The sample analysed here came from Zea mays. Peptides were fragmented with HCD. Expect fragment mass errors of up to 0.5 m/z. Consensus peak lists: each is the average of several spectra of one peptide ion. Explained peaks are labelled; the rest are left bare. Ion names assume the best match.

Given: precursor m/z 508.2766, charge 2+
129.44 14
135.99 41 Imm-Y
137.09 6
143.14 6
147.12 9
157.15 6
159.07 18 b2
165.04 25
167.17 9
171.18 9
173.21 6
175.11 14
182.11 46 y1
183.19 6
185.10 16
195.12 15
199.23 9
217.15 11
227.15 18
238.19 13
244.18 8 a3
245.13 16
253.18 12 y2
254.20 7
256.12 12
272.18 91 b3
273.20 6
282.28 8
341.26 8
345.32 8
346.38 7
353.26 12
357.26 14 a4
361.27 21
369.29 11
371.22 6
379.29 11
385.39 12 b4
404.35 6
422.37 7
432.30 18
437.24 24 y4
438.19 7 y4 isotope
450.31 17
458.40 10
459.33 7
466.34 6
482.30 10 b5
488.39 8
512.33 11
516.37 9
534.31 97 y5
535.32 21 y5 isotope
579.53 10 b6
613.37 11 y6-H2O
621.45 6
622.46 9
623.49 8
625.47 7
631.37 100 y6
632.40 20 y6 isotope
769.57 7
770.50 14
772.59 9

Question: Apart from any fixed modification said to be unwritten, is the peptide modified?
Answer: The answer is no.

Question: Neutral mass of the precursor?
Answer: The value is 1014.539 Da, the product of (m/z − 1.00728) and 2.

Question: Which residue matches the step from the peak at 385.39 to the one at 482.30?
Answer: A gap of 96.91 fits proline (P), residue mass 97.05.

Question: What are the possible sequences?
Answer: TGIIPPPSAY - 99%